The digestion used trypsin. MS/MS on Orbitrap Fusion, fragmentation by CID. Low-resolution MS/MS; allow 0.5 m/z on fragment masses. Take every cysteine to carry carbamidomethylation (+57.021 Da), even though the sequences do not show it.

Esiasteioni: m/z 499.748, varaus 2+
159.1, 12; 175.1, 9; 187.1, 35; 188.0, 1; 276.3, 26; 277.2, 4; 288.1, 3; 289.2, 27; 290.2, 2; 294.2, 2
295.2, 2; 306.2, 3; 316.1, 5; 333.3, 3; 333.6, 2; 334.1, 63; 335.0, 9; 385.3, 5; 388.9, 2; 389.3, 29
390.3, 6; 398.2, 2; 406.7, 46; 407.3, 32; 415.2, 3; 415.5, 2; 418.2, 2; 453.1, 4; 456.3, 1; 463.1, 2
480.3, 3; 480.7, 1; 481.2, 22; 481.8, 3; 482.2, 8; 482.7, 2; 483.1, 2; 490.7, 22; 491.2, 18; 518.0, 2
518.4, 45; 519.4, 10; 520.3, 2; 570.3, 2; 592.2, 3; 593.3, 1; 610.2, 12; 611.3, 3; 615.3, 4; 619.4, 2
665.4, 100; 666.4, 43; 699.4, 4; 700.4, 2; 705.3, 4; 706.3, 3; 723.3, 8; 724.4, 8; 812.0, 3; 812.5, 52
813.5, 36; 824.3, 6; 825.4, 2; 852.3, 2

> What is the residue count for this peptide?
The peptide is 8 residues long.

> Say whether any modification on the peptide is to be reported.
Modifications to report: none.

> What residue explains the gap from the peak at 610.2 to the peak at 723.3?
The step is 113.1; leucine or isoleucine (L/I) has residue mass 113.1 and matches it.

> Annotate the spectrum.
159.1 [a2]; 175.1 [y1]; 187.1 [b2]; 276.3 [y2]; 306.2 [a3]; 316.1 [b3-H2O]; 333.3 [y5++]; 334.1 [b3]; 389.3 [y3]; 390.3 [y3 iso1]; 406.7 [y6++]; 481.2 [b4]; 490.7 [parent-H2O++]; 518.4 [y4]; 519.4 [y4 iso1]; 592.2 [b5-H2O]; 593.3 [b5-H2O iso1]; 610.2 [b5]; 611.3 [b5 iso1]; 665.4 [y5]; 666.4 [y5 iso1]; 705.3 [b6-H2O]; 723.3 [b6]; 812.5 [y6]; 824.3 [b7]; 825.4 [b7 iso1]

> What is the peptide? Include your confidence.
DAFFELTR (prob. 99%)